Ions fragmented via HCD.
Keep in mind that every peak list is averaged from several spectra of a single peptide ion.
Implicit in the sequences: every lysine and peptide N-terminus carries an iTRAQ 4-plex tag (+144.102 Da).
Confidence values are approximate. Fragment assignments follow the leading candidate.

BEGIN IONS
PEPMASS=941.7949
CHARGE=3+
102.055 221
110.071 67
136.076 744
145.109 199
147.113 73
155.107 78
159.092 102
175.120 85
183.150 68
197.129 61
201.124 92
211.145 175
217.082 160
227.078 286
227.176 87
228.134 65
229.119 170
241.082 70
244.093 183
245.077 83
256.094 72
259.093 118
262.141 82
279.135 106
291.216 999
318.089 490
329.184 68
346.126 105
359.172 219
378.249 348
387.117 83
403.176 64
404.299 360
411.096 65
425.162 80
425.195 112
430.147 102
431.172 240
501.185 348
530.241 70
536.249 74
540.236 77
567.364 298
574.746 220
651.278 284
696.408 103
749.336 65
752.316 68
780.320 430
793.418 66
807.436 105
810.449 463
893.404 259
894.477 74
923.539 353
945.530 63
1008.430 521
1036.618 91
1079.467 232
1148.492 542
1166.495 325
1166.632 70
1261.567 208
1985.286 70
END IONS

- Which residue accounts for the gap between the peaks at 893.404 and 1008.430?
  The difference is 115.026, which corresponds to aspartate (D), residue mass 115.027.

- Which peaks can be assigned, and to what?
  291.22 y1+, 404.30 y2+, 567.36 y3+, 696.41 y4+, 810.45 y5+, 923.54 y6+, 1036.62 y7+, 536.25 b3+, 651.28 b4+, 780.32 b5+, 893.40 b6+, 1008.43 b7+, 1079.47 b8+, 1166.50 b9+, 793.42 y5-NH3+, 1148.49 b9-H2O+, 1261.57 b10-H2O+, 752.32 a5+, 201.12 int. SI, 217.08 int. SE, 227.18 int. LL, 228.13 int. LN, 229.12 int. LD, 241.08 int. EE-H2O, 244.09 int. NE, 245.08 int. DE, 259.09 int. EE, 346.13 int. SEE, 102.06 imm E, 136.08 imm Y, 145.11 tag ion

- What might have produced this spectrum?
  EFDDELDASIYSEELLNEYLK - very strong

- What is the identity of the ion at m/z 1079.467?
  m/z 1079.467 is labelled b8+, which refers to the first 8 residues (EFDDELDA), charge 1+.

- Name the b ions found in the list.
  b3, b4, b5, b6, b7, b8 and b9.

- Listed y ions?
  y1, y2, y3, y4, y5, y6 and y7.